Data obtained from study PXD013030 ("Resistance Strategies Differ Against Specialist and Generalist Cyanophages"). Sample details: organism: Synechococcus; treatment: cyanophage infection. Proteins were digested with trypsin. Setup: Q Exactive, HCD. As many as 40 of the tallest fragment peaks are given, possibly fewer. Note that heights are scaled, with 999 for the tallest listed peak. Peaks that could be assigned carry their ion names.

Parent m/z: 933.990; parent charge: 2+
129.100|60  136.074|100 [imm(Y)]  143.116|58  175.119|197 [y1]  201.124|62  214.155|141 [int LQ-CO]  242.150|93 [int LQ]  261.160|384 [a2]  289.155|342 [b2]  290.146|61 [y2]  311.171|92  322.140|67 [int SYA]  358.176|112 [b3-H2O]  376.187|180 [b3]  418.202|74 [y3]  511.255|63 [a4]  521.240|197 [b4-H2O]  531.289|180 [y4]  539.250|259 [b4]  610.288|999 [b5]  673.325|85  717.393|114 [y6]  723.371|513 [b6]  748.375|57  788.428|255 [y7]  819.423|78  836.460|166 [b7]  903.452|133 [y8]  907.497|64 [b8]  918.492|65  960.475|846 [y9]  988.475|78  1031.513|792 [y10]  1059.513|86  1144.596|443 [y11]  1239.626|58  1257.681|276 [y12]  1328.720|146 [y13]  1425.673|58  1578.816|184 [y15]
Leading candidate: (+26.02)-YVSYALLAGDASVLQDR
How sure: highly likely
Other candidates: none
Calculated monoisotopic mass: 1865.9523 Da
Bonds covered: 14 of 16
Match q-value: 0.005
Precursor neutral mass: 1865.965 Da
Order not shown by the fragments: Y1-V2, S12-V13